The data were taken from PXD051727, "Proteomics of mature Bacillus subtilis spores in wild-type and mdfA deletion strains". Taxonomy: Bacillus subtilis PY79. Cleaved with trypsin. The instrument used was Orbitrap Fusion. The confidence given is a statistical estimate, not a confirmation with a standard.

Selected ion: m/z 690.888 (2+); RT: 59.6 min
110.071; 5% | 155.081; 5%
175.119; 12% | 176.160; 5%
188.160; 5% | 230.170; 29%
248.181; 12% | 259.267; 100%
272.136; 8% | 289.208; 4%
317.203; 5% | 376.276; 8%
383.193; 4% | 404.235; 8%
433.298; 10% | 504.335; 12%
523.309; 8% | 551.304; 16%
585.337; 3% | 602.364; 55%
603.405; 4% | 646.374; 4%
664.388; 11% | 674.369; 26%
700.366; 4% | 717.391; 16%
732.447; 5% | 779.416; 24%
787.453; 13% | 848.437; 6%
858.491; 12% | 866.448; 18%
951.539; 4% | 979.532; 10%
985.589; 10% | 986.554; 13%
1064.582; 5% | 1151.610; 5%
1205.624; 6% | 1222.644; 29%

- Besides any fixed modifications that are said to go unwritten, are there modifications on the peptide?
  Yes, as follows: a TMT 6/10/11-plex tag on the N-terminus and deamidation on N5.

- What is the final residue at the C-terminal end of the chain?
  Arginine (R)

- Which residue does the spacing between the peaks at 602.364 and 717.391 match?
  The residue mass of asparagine (N) with deamidation is 115.027, which matches the gap of 115.027.

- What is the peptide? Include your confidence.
  (tmt)-SSFIN(deam)SLINR (high)

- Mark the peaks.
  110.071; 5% none | 155.081; 5% none
175.119; 12% y1 | 176.160; 5% none
188.160; 5% none | 230.170; 29% intact tag
248.181; 12% none | 259.267; 100% none
272.136; 8% y2-NH3 | 289.208; 4% a1
317.203; 5% b1 | 376.276; 8% none
383.193; 4% none | 404.235; 8% b2
433.298; 10% none | 504.335; 12% none
523.309; 8% a3 | 551.304; 16% b3
585.337; 3% y5-NH3 | 602.364; 55% y5
603.405; 4% none | 646.374; 4% b4-H2O
664.388; 11% b4 | 674.369; 26% none
700.366; 4% y6-NH3 | 717.391; 16% y6
732.447; 5% none | 779.416; 24% b5
787.453; 13% none | 848.437; 6% b6-H2O
858.491; 12% none | 866.448; 18% b6
951.539; 4% a7 | 979.532; 10% b7
985.589; 10% none | 986.554; 13% none
1064.582; 5% y9 | 1151.610; 5% none
1205.624; 6% none | 1222.644; 29% none